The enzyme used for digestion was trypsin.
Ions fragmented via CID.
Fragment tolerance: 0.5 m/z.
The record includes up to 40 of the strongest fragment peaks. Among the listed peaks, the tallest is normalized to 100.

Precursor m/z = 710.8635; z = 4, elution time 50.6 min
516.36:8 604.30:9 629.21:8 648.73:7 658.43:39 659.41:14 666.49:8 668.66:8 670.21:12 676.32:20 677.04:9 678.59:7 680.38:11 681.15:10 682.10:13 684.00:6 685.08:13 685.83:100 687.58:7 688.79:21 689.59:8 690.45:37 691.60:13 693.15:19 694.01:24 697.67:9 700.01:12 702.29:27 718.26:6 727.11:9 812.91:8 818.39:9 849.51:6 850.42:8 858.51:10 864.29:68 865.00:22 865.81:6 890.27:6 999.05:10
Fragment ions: none made
Match: unidentified
Observed mass: 2839.425 Da